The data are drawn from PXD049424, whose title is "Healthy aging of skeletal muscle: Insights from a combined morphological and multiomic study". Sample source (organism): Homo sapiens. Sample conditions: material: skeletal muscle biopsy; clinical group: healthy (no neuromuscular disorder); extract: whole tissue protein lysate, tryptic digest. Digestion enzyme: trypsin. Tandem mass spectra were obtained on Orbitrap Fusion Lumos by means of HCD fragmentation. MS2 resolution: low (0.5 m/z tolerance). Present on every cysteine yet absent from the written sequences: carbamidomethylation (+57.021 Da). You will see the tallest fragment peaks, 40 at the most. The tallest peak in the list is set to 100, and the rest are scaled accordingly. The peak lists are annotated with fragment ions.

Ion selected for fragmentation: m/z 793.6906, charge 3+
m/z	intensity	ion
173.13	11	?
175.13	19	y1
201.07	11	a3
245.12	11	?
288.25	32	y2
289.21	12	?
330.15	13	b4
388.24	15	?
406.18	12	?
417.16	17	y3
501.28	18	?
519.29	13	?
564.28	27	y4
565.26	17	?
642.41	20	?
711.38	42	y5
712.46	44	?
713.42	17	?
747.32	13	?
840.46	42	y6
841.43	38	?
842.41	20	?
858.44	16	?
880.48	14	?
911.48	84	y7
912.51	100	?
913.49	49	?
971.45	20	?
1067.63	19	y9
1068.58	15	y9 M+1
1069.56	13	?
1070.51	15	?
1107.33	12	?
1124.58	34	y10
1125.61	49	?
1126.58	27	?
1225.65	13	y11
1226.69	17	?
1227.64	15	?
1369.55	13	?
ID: GGNTTEAMEDFTGGVAEFFEIR selected as M+1
Est. probability: 0.30
Other candidates: GGN[Deamidated]TTEAMEDFTGGVAEFFEIR (0.10)
Neutral mass: 2378.050 Da (M+1 peak)